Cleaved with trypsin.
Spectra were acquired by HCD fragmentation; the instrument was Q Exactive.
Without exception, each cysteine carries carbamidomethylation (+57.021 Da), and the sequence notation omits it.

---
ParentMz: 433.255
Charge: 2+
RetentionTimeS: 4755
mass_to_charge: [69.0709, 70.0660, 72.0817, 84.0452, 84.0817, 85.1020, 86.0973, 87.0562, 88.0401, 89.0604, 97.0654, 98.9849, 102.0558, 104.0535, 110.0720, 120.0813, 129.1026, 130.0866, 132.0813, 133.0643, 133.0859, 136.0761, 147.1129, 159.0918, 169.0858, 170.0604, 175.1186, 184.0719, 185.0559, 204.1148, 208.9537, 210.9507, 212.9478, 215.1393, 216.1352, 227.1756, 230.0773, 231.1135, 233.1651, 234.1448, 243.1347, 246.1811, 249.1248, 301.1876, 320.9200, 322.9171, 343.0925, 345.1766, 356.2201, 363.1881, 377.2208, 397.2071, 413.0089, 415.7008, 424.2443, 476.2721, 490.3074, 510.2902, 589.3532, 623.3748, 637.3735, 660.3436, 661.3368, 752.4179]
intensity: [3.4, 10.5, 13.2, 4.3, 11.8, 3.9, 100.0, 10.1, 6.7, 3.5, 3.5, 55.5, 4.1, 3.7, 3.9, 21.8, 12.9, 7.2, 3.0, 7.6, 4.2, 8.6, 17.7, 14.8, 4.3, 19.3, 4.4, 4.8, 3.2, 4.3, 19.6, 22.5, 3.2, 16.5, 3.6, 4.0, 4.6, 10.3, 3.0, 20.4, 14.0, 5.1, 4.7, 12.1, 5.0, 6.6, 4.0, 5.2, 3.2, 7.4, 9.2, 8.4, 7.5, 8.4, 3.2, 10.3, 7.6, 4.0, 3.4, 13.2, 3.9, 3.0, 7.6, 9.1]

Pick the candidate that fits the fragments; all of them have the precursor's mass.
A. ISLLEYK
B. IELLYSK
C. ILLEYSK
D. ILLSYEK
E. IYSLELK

Best fit: B
How many b and y ions match? 2 for A, 8 for B, 5 for C, 3 for D and 3 for E.

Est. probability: 99%
Annotation: 147.1129 is y1 | 234.1448 is y2 | 397.2071 is y3 | 510.2902 is y4 | 623.3748 is y5 | 752.4179 is y6 | 243.1347 is b2 | 356.2201 is b3 | 129.1026 is y1-18 | 130.0866 is y1-17 | 216.1352 is y2-18 | 215.1393 is a2 | 424.2443 is parent-18^2 | 84.0452 is E-18 immonium | 84.0817 is K-17 immonium | 86.0973 is L/I immonium | 102.0558 is E immonium | 136.0761 is Y immonium